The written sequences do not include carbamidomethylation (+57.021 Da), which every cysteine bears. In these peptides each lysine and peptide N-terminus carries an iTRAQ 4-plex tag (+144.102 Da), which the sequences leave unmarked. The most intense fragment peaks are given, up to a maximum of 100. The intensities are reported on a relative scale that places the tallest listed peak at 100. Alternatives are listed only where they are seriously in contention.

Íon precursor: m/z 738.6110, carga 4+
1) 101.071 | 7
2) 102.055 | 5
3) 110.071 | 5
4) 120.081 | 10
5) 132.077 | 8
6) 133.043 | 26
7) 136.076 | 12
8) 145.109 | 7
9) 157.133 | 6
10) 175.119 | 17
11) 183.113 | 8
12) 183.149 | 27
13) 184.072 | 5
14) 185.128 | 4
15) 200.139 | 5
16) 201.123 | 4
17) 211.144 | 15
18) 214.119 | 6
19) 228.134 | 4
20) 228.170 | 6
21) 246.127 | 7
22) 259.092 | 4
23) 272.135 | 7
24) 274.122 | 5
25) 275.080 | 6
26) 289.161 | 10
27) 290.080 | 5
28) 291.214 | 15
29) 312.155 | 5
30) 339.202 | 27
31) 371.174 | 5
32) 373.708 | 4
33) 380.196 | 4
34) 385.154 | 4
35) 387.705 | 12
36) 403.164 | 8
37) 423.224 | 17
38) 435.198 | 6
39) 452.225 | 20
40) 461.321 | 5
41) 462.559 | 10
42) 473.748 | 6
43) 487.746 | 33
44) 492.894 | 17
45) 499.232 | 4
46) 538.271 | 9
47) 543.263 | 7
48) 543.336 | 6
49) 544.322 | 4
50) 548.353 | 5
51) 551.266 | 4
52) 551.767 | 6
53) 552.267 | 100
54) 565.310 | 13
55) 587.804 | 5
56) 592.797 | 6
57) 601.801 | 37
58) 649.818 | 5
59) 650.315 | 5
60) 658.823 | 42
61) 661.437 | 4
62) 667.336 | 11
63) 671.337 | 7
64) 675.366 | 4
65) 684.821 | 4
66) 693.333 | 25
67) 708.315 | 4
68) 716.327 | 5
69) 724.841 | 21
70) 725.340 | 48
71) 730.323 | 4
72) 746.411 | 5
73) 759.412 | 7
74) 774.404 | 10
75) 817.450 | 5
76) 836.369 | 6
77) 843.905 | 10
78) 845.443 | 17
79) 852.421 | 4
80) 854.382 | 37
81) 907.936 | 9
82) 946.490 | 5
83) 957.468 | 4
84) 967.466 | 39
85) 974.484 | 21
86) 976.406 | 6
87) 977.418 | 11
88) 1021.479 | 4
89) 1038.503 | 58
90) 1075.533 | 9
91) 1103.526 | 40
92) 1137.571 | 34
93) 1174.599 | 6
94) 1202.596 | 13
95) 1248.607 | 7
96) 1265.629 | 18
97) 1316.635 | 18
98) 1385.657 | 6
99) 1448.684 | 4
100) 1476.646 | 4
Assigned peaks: 552.267: b8++; 1038.503: y8; 725.340: y5; 658.823: b10++; 1103.526: b8; 967.466: y7; 601.801: b9++; 854.382: y6; 1137.571: y9; 487.746: b7++; 339.202: internal PLQ; 183.149: internal PL-CO; 133.043: C(cam) immonium; 974.484: b7; 452.225: y3; 1265.629: y10; 1316.635: b10; 175.119: y1; 423.224: b6++; 845.443: b6; 211.144: internal PL; 1202.596: b9; 565.310: y4; 136.076: Y immonium; 387.705: b5++; 289.161: y2; 843.905: b13++; 774.404: b5; 1075.533: a8; 907.936: b14++; 403.164: internal LEC; 1248.607: y10-NH3; 272.135: y2-NH3; 101.071: Q immonium; 543.263: b8-H2O++; 246.127: internal CL-CO; 145.109: cleaved tag; 157.133: internal AL-CO; 275.080: internal NC; 836.369: y6-H2O; 435.198: y3-NH3; 214.119: internal VN; 543.336: b3; 1174.599: a9; 592.797: b9-H2O++; 274.122: internal CL; 650.315: b10-NH3++; 746.411: a5; 946.490: a7; 371.174: internal CPL; 817.450: a6; 649.818: b10-H2O++; 200.139: internal QV-CO; 290.080: internal EC; 102.055: E immonium; 259.092: internal EE; 499.232: internal CPLQ; 730.323: b11-NH3++; 185.128: internal AL; 708.315: y5-NH3; 957.468: b15++; 385.154: internal LEC-H2O; 228.134: internal QV; 1021.479: y8-NH3
Match: RLECAAEEVNCPLQVALECLYNR [99%]
Modifications: only the fixed ones
Molecular formula: C121[13C]3H203N36[15N]O40S3
Theoretical neutral mass: 2950.4221 Da
Source protein: Tektin-5 (Tekt5, G5E8A8)
Organism: Mus musculus
Precursor neutral mass: 2950.415 Da

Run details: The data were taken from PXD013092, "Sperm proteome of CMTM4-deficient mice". Material from Mus musculus was analysed. Experimental condition: material: sperm; itraq mix: Cmtm4 knockout and wild type. Proteins were proteolysed with trypsin. MS/MS acquired on Q Exactive.